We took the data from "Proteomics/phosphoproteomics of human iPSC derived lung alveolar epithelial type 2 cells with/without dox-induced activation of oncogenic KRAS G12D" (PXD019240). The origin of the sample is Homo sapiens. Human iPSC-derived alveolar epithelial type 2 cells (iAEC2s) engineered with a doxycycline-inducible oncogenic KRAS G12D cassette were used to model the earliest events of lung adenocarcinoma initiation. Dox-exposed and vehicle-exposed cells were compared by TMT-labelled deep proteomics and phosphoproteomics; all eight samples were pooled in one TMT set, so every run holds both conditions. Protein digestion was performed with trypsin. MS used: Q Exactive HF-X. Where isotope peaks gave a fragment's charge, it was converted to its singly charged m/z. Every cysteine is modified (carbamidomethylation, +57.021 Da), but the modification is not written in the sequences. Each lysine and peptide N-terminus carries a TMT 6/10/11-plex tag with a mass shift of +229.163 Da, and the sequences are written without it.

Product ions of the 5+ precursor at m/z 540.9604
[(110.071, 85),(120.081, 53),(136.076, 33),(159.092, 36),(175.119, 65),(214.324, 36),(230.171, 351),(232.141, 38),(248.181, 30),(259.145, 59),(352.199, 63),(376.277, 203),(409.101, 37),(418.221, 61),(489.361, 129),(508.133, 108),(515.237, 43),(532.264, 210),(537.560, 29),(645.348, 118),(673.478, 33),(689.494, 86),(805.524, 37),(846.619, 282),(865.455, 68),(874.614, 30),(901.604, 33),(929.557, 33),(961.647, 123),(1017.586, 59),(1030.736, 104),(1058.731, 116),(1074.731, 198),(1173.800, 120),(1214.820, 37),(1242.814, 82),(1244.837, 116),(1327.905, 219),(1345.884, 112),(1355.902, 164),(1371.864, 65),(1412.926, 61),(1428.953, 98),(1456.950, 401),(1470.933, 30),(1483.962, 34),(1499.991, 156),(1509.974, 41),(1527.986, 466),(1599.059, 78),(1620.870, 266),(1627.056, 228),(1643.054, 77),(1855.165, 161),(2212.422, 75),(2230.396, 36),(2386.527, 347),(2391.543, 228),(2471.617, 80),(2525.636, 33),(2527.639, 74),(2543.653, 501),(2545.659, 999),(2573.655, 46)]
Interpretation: NKKPSLTAVIDKLK (confidence 99%)
Modified residues: only the fixed ones
Molecular formula: C110[13C]20H227N24[15N]5O30
Intensity explained: 50%
Backbone bonds with an ion: 10 of 13
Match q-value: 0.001
Peaks accounted for:
ion	m/z
y1	376.277
y2	489.361
y3	846.619
y4	961.647
y5	1074.731
y6	1173.800
y7	1244.837
y8	1345.884
y11	1643.054
b3	1058.731
b5	1242.814
b6	1355.902
b7	1456.950
b8	1527.986
b9	1627.056
b11	1855.165
b12	2212.422
b8-H2O	1509.974
b9-NH3^2	805.524
a2	673.478
a3	1030.736
a5	1214.820
a6	1327.905
a7	1428.953
a8	1499.991
a9	1599.059
p-NH3^5	537.560
tag ion	230.171